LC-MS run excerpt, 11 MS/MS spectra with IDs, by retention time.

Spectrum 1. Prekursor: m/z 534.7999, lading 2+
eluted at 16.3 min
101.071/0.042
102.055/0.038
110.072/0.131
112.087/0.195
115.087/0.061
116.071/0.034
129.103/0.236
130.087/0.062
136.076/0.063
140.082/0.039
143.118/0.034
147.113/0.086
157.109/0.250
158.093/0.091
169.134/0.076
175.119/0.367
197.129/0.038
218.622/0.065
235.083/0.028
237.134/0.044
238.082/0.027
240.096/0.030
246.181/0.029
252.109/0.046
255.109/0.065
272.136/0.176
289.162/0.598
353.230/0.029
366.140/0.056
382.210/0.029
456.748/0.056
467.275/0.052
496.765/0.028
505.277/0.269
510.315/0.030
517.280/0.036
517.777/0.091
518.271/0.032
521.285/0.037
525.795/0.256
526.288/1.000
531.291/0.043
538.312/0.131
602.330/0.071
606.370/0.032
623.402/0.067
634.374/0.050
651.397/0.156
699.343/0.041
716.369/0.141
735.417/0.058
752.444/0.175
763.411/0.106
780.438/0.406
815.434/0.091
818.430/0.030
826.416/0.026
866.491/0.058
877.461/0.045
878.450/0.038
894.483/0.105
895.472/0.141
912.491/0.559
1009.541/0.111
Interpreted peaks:
* 175.12 = y1
* 289.16 = y2
* 531.29 = y4
* 602.33 = y5
* 716.37 = y6
* 815.43 = y7
* 912.49 = y8
* 456.75 = y8++
* 353.23 = b3
* 467.28 = b4
* 538.31 = b5
* 651.40 = b6
* 780.44 = b7
* 894.48 = b8
* 157.11 = y1-H2O
* 158.09 = y1-NH3
* 272.14 = y2-NH3
* 699.34 = y6-NH3
* 895.47 = y8-NH3
* 237.13 = b2-NH3
* 521.29 = b5-NH3
* 634.37 = b6-NH3
* 763.41 = b7-NH3
* 382.21 = b7-NH3++
* 877.46 = b8-NH3
* 510.32 = a5
* 623.40 = a6
* 752.44 = a7
* 866.49 = a8
* 525.80 = parent-H2O++
* 526.29 = parent-NH3++
* 169.13 = int PV-CO
* 197.13 = int PV
* 102.06 = immonium E
* 112.09 = immonium R-NH3
Peptide call: RPVNALENR
Posterior probability: 99%
Mods: none
Formula: C44H77N17O14
Monoisotopic mass: 1067.5836 Da
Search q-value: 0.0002
Residues the ladder does not order: none

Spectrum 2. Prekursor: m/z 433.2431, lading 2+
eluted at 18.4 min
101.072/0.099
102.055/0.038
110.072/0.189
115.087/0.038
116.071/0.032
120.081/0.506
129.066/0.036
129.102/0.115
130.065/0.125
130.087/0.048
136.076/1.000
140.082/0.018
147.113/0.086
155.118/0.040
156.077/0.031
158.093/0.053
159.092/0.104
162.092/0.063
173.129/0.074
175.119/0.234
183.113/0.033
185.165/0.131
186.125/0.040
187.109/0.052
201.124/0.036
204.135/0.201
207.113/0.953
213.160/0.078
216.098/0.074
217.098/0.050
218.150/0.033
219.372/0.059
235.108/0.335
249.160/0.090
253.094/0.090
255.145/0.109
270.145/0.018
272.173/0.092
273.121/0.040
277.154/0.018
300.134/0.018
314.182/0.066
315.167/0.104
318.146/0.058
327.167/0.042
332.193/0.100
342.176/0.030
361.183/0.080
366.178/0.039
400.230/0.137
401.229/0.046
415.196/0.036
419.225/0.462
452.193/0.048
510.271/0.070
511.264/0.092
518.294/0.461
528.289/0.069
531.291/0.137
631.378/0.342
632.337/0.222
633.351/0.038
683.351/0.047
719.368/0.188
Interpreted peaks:
* 147.11 = y1
* 204.14 = y2
* 332.19 = y3
* 419.23 = y4
* 518.29 = y5
* 631.38 = y6
* 235.11 = b2
* 719.37 = b7
* 129.10 = y1-H2O
* 130.09 = y1-NH3
* 186.13 = y2-H2O
* 187.11 = y2-NH3
* 314.18 = y3-H2O
* 315.17 = y3-NH3
* 217.10 = b2-H2O
* 207.11 = a2
* 185.17 = int IV-CO
* 213.16 = int IV
* 216.10 = int SQ
* 249.16 = int YI-CO
* 273.12 = int SQG
* 277.15 = int YI
* 101.07 = immonium Q
* 136.08 = immonium Y
Peptide call: AYIVSQGK
Posterior probability: 99%
Mods: none
Formula: C39H64N10O12
Monoisotopic mass: 864.4705 Da
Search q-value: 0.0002
Residues the ladder does not order: A1-Y2

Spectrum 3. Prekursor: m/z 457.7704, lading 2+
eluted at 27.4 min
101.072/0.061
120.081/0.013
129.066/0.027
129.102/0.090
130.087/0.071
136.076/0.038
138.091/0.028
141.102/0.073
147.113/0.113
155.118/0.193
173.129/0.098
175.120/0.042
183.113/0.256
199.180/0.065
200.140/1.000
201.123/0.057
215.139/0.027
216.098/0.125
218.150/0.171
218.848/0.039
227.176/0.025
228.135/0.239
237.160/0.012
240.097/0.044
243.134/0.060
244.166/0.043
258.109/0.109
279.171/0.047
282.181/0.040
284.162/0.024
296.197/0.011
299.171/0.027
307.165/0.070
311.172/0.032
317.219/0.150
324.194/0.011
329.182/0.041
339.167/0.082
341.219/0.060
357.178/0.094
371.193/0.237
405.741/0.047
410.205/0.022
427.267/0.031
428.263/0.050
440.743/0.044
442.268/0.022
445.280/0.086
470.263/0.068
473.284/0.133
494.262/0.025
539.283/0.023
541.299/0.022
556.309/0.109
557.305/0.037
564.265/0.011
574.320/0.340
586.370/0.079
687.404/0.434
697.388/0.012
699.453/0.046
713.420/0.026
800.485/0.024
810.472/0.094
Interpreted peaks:
* 147.11 = y1
* 218.15 = y2
* 317.22 = y3
* 445.28 = y4
* 574.32 = y5
* 687.40 = y6
* 800.49 = y7
* 228.14 = b2
* 341.22 = b3
* 470.26 = b4
* 697.39 = b6
* 129.10 = y1-H2O
* 130.09 = y1-NH3
* 201.12 = y2-NH3
* 427.27 = y4-H2O
* 556.31 = y5-H2O
* 324.19 = b3-NH3
* 200.14 = a2
* 442.27 = a4
* 199.18 = int LI-CO
* 215.14 = int IE-CO
* 227.18 = int LI
* 240.10 = int EQ-H2O
* 243.13 = int IE
* 258.11 = int EQ
* 299.17 = int QVA
* 339.17 = int EQV-H2O
* 357.18 = int EQV
* 371.19 = int IEQ
* 101.07 = immonium Q
Peptide call: NLIEQVAK
Posterior probability: 99%
Mods: none
Formula: C40H71N11O13
Monoisotopic mass: 913.5233 Da
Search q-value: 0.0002
Residues the ladder does not order: none

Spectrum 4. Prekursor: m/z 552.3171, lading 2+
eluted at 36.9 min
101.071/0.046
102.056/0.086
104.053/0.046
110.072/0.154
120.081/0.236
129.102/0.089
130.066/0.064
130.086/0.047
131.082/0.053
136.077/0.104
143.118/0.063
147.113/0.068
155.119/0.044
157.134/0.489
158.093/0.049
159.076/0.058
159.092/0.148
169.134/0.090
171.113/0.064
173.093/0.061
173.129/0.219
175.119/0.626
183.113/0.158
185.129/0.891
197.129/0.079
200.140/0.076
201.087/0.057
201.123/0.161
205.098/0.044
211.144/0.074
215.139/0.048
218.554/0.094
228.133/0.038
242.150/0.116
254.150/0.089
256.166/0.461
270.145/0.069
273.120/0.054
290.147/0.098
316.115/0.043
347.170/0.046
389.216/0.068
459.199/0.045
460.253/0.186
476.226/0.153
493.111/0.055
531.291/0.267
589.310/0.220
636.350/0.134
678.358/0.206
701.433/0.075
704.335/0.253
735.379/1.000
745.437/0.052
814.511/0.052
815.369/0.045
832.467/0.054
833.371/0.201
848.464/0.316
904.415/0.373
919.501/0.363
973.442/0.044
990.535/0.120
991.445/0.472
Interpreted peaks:
* 175.12 = y1
* 290.15 = y2
* 389.22 = y3
* 460.25 = y4
* 531.29 = y5
* 678.36 = y6
* 735.38 = y7
* 848.46 = y8
* 919.50 = y9
* 990.54 = y10
* 185.13 = b2
* 256.17 = b3
* 158.09 = y1-NH3
* 273.12 = y2-NH3
* 157.13 = a2
* 143.12 = int LG-CO
* 171.11 = int LG
* 205.10 = int GF
* 242.15 = int ALG
* 347.17 = int GFAA
* 120.08 = immonium F
Peptide call: LAALGFAAVDR
Posterior probability: 99%
Mods: none
Formula: C50H82N14O14
Monoisotopic mass: 1102.6135 Da
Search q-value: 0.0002
Residues the ladder does not order: none
Probable second peptide in the scan: LSAEDIWDR, 2+, precursor 552.77. Ions: b2 201.12, y3 476.23, y4 589.31, y5 704.34, y7 904.42, y8 991.45

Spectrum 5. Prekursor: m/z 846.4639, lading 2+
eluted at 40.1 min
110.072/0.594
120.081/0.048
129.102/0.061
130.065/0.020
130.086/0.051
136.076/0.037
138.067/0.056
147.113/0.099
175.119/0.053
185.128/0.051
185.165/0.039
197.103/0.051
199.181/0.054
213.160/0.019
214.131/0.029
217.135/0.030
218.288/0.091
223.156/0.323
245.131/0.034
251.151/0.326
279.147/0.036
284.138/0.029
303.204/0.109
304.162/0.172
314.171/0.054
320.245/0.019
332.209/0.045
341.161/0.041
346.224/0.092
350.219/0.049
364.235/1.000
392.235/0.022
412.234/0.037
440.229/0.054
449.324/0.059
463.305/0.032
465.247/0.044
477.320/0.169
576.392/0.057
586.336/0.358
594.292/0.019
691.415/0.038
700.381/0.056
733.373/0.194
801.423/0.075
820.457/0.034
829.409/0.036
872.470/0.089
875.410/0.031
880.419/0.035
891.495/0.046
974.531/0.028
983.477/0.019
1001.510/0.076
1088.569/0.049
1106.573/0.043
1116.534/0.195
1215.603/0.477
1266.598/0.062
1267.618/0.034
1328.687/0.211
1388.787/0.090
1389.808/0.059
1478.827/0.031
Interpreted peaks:
* 147.11 = y1
* 303.20 = y3
* 586.34 = y5
* 700.38 = y6
* 801.42 = y7
* 872.47 = y8
* 1001.51 = y9
* 1116.53 = y10
* 1215.60 = y11
* 1328.69 = y12
* 733.37 = y13++
* 364.24 = b3
* 477.32 = b4
* 576.39 = b5
* 691.42 = b6
* 820.46 = b7
* 891.50 = b8
* 129.10 = y1-H2O
* 130.09 = y1-NH3
* 346.22 = b3-H2O
* 974.53 = b9-H2O
* 1088.57 = b10-H2O
* 199.18 = a2
* 449.32 = a4
* 185.17 = int IV-CO
* 213.16 = int IV
* 223.16 = int LH-CO
* 251.15 = int LH
* 284.14 = int PW
* 341.16 = int PWG
* 350.22 = int HIV
* 440.23 = int PWGV
* 463.31 = int LHIV
* 465.25 = int HIVD
* 110.07 = immonium H
Peptide call: LLHIVDEATNPWGVK
Posterior probability: 99%
Mods: none
Formula: C78H122N20O22
Monoisotopic mass: 1690.9043 Da
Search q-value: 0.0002
Residues the ladder does not order: P11-W12, G13-V14

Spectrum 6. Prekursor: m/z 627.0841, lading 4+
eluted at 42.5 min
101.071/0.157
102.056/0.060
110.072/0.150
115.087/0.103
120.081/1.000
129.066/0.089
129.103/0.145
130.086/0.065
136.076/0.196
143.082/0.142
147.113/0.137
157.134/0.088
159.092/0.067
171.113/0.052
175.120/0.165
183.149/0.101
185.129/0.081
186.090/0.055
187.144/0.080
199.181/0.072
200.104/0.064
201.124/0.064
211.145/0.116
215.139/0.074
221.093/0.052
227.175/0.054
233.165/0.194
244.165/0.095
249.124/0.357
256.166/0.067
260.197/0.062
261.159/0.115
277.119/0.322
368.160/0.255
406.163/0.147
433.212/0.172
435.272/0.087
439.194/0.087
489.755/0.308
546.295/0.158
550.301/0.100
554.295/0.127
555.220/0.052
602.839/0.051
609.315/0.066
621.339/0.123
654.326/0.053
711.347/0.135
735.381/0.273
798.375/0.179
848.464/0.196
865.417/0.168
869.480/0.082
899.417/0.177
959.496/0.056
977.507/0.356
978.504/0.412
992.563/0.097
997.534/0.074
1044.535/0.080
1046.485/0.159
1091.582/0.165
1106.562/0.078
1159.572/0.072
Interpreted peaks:
* 147.11 = y1
* 244.17 = y2
* 654.33 = y6
* 711.35 = y7
* 798.38 = y8
* 899.42 = y9
* 1046.49 = y10
* 1159.57 = y11
* 143.08 = b2
* 256.17 = b3
* 978.50 = b9
* 489.76 = b9++
* 129.10 = y1-H2O
* 130.09 = y1-NH3
* 115.09 = a2
* 101.07 = immonium Q
* 102.06 = immonium E
* 110.07 = immonium H
* 120.08 = immonium F
Peptide call: AALPQRPEDAALILFTSGSEGHPK
Posterior probability: 90%
Mods: none
Formula: C111H177N31O35
Monoisotopic mass: 2504.3023 Da
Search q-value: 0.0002
Residues the ladder does not order: P4-D9, A10-I13, S19-H22

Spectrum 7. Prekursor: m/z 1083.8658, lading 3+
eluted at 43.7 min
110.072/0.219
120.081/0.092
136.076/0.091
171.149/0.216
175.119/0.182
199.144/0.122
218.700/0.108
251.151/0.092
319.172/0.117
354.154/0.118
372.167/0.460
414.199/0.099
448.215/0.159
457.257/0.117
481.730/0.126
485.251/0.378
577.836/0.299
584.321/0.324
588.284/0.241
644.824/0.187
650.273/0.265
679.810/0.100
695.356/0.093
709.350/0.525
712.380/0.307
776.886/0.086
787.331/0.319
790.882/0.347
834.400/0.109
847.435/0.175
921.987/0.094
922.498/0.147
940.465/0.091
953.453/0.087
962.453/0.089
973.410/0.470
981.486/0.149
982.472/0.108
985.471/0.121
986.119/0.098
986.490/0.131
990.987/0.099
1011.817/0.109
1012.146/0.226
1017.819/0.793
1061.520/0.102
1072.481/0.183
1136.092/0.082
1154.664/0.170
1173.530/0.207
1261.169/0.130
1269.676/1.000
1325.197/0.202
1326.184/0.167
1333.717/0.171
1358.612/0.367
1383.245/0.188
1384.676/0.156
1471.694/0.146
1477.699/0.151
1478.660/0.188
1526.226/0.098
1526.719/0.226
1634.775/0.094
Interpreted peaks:
* 175.12 = y1
* 319.17 = y3
* 448.22 = y4
* 650.27 = y6
* 787.33 = y7
* 973.41 = y8
* 1072.48 = y9
* 1173.53 = y10
* 1358.61 = y12
* 679.81 = y12++
* 1471.69 = y13
* 1477.70 = y26++
* 985.47 = y26+++
* 1526.23 = y27++
* 1017.82 = y27+++
* 199.14 = b2
* 171.15 = a2
* 110.07 = immonium H
* 136.08 = immonium Y
* 1526.72 = y27++ M+1
Peptide call: VVPPGTGIC[Propionamide]HQVNLEYLGQTVWHSDESGR
Posterior probability: 90%
Mods: propionamide on C9
Formula: C142H217N41O45S
Monoisotopic mass: 3248.5673 Da
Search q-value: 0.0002
Residues the ladder does not order: P4-Y16, G18-Q19, S24-D25, S27-G28

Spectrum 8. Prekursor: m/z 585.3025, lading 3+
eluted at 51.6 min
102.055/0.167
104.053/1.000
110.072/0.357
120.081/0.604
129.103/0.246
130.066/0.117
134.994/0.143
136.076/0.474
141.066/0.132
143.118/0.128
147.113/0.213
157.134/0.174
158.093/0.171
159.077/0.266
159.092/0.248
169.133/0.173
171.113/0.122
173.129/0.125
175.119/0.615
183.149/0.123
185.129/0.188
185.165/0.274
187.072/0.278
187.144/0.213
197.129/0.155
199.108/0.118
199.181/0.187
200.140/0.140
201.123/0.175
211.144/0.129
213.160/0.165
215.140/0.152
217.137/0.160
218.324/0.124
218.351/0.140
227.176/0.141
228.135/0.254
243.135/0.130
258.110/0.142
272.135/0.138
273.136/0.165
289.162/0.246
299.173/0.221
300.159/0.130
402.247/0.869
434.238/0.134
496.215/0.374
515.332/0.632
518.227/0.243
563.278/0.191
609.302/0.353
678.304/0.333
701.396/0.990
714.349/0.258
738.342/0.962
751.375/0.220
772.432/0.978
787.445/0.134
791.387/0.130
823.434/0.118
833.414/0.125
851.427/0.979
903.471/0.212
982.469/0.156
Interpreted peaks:
* 175.12 = y1
* 289.16 = y2
* 402.25 = y3
* 515.33 = y4
* 701.40 = y6
* 772.43 = y7
* 903.47 = y8
* 159.08 = b2
* 496.22 = b5
* 609.30 = b6
* 738.34 = b7
* 851.43 = b8
* 982.47 = b9
* 158.09 = y1-NH3
* 272.14 = y2-NH3
* 141.07 = b2-H2O
* 833.41 = b8-H2O
* 823.43 = a8
* 157.13 = int AL-CO
* 185.13 = int AL
* 187.07 = int AD
* 199.18 = int LL-CO
* 200.14 = int LN-CO
* 215.14 = int EL-CO
* 227.18 = int LL
* 228.14 = int LN
* 243.14 = int EL
* 258.11 = int ADA
* 300.16 = int DAL
* 102.06 = immonium E
* 104.05 = immonium M
* 110.07 = immonium H
Peptide call: ASAHELELMADALLNR
Posterior probability: 99%
Mods: none
Formula: C74H124N22O25S
Monoisotopic mass: 1752.8829 Da
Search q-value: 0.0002
Residues the ladder does not order: A1-S2, A3-E5, D11-A12

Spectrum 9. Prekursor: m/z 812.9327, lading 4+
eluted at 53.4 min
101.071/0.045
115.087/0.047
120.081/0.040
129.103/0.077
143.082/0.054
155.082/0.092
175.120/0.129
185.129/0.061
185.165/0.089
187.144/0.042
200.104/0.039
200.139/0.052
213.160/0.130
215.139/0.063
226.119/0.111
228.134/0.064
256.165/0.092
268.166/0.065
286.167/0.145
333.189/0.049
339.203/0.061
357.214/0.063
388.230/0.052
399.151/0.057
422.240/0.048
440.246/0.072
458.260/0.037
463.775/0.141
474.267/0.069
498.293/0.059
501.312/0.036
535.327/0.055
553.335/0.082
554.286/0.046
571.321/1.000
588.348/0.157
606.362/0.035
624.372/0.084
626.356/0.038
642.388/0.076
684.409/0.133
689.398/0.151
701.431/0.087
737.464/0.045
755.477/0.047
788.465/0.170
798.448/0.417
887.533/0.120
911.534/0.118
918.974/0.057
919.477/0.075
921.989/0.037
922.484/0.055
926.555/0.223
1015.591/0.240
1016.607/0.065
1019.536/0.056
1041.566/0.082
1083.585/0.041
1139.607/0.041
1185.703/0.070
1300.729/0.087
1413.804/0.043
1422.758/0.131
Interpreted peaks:
* 175.12 = y1
* 474.27 = y4
* 571.32 = y5
* 286.17 = y5++
* 684.41 = y6
* 798.45 = y7
* 911.53 = y8
* 1422.76 = y13
* 918.97 = y17++
* 143.08 = b2
* 256.17 = b3
* 357.21 = b4
* 458.26 = b5
* 642.39 = b7
* 755.48 = b8
* 554.29 = y5-NH3
* 339.20 = b4-H2O
* 440.25 = b5-H2O
* 553.34 = b6-H2O
* 624.37 = b7-H2O
* 737.46 = b8-H2O
* 115.09 = a2
* 155.08 = int PG
* 185.13 = int AL
* 187.14 = int LT-CO
* 200.10 = int AQ
* 200.14 = int LN-CO
* 215.14 = int LT
* 228.13 = int LN
* 268.17 = int LPG
* 399.15 = int PADD
* 101.07 = immonium Q
* 919.48 = y17++ M+1
Peptide call: AALTTLALAQEESLGDNKPADDLLNLPGLER
Posterior probability: 99%
Mods: none
Formula: C140H234N38O50
Monoisotopic mass: 3247.6936 Da
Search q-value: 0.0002
Residues the ladder does not order: L6-A7, A9-L14, G15-K18, P19-L23, G28-E30
Probable second peptide in the scan: LVLDGIQVVGSLVGTR, 2+, precursor 813.49. Ions: b2 213.16, y3 333.19, b5 498.29, y7 689.40, y8 788.47, y9 887.53, y10 1015.59, y12 1185.70, y13 1300.73, y14 1413.80

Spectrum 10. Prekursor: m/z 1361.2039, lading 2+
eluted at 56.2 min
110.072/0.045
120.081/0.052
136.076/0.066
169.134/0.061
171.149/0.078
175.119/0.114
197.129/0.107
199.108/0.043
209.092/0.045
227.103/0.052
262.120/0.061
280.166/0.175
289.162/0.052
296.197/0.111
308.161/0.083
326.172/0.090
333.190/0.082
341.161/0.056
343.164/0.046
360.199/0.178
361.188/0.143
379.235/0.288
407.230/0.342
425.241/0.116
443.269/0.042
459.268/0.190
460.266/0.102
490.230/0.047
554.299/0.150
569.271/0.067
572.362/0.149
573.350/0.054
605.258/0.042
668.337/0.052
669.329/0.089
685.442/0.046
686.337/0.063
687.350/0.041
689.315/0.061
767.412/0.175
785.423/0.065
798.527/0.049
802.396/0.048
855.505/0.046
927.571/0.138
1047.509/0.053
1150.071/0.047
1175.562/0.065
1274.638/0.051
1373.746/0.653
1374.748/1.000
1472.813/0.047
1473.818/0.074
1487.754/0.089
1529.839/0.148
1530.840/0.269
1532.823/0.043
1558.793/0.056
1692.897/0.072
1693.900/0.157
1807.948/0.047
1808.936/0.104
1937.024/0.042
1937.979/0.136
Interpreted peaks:
* 175.12 = y1
* 289.16 = y2
* 360.20 = y3
* 459.27 = y4
* 572.36 = y5
* 685.44 = y6
* 798.53 = y7
* 927.57 = y8
* 1373.75 = y12
* 1472.81 = y13
* 1529.84 = y14
* 1692.90 = y15
* 1807.95 = y16
* 227.10 = b2
* 326.17 = b3
* 425.24 = b4
* 785.42 = b7
* 209.09 = b2-H2O
* 308.16 = b3-H2O
* 407.23 = b4-H2O
* 554.30 = b5-H2O
* 668.34 = b6-H2O
* 669.33 = b6-NH3
* 767.41 = b7-H2O
* 199.11 = a2
* 169.13 = int PV-CO
* 197.13 = int PV
* 262.12 = int FN
* 296.20 = int PVV
* 343.16 = int NVE
* 361.19 = int VFN
* 443.27 = int PVVF
* 490.23 = int FNVE
* 689.32 = int PAYDEL
* 120.08 = immonium F
* 136.08 = immonium Y
* 1374.75 = y12 M+1
* 1473.82 = y13 M+1
* 1530.84 = y14 M+1
Peptide call: EPVVFNVEDYGVPAYDELIIVANR
Posterior probability: 90%
Mods: none
Formula: C125H189N29O39
Monoisotopic mass: 2720.3697 Da
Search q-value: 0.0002
Residues the ladder does not order: E1-P2, F5-V7, P13-D16

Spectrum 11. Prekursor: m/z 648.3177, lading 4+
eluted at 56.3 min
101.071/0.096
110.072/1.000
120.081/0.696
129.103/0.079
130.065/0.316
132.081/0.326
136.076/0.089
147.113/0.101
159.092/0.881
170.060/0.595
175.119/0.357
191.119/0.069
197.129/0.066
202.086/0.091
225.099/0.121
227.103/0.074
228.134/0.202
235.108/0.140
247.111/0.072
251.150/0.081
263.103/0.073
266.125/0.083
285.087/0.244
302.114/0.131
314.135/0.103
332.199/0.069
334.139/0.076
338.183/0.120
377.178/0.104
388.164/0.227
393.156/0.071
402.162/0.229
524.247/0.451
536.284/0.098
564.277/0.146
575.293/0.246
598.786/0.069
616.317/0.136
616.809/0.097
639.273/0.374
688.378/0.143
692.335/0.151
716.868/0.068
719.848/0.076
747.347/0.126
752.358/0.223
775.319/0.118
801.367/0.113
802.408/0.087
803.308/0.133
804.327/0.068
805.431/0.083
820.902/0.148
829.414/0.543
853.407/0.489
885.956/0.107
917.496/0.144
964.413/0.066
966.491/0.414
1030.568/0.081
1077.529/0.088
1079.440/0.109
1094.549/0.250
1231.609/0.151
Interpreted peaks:
* 175.12 = y1
* 377.18 = y3
* 524.25 = y4
* 639.27 = y5
* 752.36 = y6
* 853.41 = y7
* 966.49 = y8
* 1094.55 = y9
* 1231.61 = y10
* 829.41 = y14++
* 885.96 = y15++
* 302.11 = b2
* 1077.53 = y9-NH3
* 820.90 = y14-NH3++
* 225.10 = int SH
* 227.10 = int PE
* 235.11 = int FS
* 251.15 = int HL
* 263.10 = int DF
* 266.13 = int HQ
* 314.14 = int PES
* 338.18 = int SHL
* 564.28 = int PESLH
* 692.34 = int PESLHQ
* 101.07 = immonium Q
* 110.07 = immonium H
* 120.08 = immonium F
* 159.09 = immonium W
Peptide call: WDFFSHLPESLHQLTIDFSDR
Posterior probability: 99%
Mods: none
Formula: C120H168N30O35
Monoisotopic mass: 2589.2288 Da
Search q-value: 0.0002
Residues the ladder does not order: W1-D2, F3-H6, P8-L11, S19-D20

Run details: Cleaved with trypsin. The instrument in this experiment was Q Exactive.